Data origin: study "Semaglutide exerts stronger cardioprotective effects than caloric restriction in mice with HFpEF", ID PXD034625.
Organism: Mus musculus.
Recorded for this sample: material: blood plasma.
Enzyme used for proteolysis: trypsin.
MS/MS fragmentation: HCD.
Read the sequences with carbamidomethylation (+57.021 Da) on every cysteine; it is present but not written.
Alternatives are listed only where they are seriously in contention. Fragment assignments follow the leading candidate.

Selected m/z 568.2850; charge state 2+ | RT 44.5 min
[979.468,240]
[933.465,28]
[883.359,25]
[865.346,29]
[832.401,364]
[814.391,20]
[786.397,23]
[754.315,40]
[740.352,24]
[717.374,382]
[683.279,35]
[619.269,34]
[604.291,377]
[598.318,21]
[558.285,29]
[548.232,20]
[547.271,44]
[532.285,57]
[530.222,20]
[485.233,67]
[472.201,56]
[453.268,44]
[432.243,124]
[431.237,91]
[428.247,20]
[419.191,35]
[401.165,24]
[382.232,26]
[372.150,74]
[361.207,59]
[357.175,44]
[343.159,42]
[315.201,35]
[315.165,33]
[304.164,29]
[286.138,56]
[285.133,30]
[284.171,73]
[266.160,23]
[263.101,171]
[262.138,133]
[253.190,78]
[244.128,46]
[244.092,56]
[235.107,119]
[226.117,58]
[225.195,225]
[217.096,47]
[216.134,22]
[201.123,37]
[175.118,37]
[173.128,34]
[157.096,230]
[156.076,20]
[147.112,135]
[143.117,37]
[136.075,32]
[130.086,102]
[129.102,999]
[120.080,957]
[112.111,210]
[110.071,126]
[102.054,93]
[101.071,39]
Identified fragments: 147.112: y(1)+ +K; 262.138: y(2)+ +S(+27.99); 361.207: y(3)+ +V; 432.243: y(4)+ +A; 547.271: y(5)+ +D; 604.291: y(6)+ +G; 717.374: y(7)+ +L; 832.401: y(8)+ +D; 979.468: y(9)+ +F; 157.096: b(2)+ +GV; 304.164: b(3)+ +F; 419.191: b(4)+ +D; 130.086: y(1)-NH3+; 244.128: y(2)-H2O+; 814.391: y(8)-H2O+; 129.102: a(2)+; 235.107: int FD-CO; 244.092: int GDA; 263.101: int FD; 286.138: int DLG; 343.159: int GDAV; 357.175: int LGDA; 401.165: int DLGD; 120.080: imm F
ID: GVFDLGDAVS(+27.99)K
How sure: 90%
Could also be: none close
Molecular formula: C50H78N12O18 | Calculated monoisotopic mass: 1134.5557 Da | Error: -0.2 ppm | Intensity explained: 70% | Source protein: Complement C4-B (C4b, P01029) | Position in protein: 915-925 | Species: Mus musculus | Measured neutral mass: 1134.555 Da